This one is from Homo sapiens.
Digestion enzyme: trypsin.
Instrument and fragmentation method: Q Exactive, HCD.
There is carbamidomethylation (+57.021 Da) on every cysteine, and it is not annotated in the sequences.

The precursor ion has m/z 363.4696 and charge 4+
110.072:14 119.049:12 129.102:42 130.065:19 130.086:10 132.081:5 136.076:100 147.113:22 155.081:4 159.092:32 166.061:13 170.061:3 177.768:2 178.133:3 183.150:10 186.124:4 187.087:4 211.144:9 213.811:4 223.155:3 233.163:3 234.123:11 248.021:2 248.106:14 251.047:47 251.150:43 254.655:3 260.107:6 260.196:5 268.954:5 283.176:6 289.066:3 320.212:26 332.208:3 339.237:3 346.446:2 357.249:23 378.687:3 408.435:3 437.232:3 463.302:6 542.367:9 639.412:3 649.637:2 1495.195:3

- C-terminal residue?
  K, lysine.

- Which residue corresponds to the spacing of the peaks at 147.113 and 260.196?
  The residue matching the gap of 113.083 is leucine or isoleucine (L/I), residue mass 113.084.

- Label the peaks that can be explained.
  {"imm(H)": 110.072, "y1-H2O": 129.102, "y1-NH3": 130.086, "imm(Y)": 136.076, "y1": 147.113, "internal-PG": 155.081, "imm(W)": 159.092, "internal-PL-CO": 183.150, "internal-GK": 186.124, "internal-PL": 211.144, "y6^3": 213.811, "a2": 223.155, "b2": 251.150, "y2": 260.196, "internal-PGK": 283.176, "y6^2": 320.212, "y3-H2O": 339.237, "y3": 357.249, "b4": 463.302, "y5": 542.367, "y6": 639.412}

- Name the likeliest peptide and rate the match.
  {"IHLVWYPGKPLK": "99%"}

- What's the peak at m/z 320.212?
  m/z 320.212 = y6^2; the last 6 residues (PGKPLK), charge 2+.

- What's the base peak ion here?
  mz=136.076; ion=imm(Y); description=the immonium ion of tyrosine

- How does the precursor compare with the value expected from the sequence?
  Referenced to the computed m/z of 363.4697, the error is -0.2 ppm.